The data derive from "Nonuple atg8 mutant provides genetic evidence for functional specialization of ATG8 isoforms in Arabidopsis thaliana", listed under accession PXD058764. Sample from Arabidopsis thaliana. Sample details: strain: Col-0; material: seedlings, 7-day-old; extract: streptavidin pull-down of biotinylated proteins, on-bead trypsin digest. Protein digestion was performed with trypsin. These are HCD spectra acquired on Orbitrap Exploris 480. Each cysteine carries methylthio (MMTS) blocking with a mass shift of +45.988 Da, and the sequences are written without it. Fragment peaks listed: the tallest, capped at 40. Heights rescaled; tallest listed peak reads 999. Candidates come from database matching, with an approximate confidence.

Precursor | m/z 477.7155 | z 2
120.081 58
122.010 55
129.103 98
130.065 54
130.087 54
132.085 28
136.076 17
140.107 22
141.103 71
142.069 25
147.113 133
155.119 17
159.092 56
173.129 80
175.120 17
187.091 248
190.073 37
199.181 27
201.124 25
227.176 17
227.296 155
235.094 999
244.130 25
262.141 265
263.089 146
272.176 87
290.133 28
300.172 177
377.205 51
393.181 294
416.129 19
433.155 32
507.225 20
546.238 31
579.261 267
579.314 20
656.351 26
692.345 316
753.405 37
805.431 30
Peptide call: CILWMDK, confident, 98%
Modifications: only the fixed ones
Elemental formula: C42H67N9O10S3
Calculated mass: 953.4173 Da
Precursor error: -0.9 ppm
Neutral mass: 953.416 Da
Assignments: 122.010 -> a1; 129.103 -> y1-H2O; 130.087 -> y1-NH3; 147.113 -> y1; 159.092 -> immonium W; 199.181 -> int IL-CO; 227.176 -> int IL; 235.094 -> a2; 244.130 -> y2-H2O; 262.141 -> y2; 263.089 -> b2; 272.176 -> int LW-CO; 290.133 -> y4 2+; 300.172 -> int LW; 393.181 -> y3; 433.155 -> int WMD; 546.238 -> int LWMD; 579.261 -> y4; 692.345 -> y5; 805.431 -> y6